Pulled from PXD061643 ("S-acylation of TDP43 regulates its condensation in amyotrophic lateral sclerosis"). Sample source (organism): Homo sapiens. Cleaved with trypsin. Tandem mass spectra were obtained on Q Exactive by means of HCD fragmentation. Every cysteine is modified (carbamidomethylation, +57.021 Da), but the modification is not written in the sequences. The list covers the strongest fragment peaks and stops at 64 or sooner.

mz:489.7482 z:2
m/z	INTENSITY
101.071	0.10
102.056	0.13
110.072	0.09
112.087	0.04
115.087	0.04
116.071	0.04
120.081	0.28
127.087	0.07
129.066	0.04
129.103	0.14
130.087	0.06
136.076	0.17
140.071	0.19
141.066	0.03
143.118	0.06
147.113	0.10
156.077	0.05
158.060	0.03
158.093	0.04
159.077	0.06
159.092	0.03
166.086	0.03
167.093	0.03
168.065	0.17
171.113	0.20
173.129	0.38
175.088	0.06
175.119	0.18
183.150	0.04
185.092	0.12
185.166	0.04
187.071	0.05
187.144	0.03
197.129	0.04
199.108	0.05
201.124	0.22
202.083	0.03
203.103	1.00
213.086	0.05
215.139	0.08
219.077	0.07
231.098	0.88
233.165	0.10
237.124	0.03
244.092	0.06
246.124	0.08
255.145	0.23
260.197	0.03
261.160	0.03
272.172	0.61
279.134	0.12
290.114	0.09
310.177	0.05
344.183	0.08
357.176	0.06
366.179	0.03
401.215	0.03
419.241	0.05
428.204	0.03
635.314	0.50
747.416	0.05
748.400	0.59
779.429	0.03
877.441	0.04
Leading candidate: TELFSEPR
Confidence: 99%
Elemental formula: C43H67N11O15; Monoisotopic mass: 977.4818 Da; Intensity explained: 57%; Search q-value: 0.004; Protein match: Coiled-coil domain-containing protein 117 (CCDC117, Q8IWD4); Measured neutral mass: 977.482 Da
Annotated peaks:
m/z 175.119: y1
m/z 272.172: y2
m/z 401.215: y3
m/z 635.314: y5
m/z 748.400: y6
m/z 877.441: y7
m/z 231.098: b2
m/z 344.183: b3
m/z 158.093: y1-NH3
m/z 255.145: y2-NH3
m/z 213.086: b2-H2O
m/z 203.103: a2
m/z 233.165: internal-LF-CO
m/z 261.160: internal-LF
m/z 102.056: immonium E
m/z 112.087: immonium R-NH3
m/z 120.081: immonium F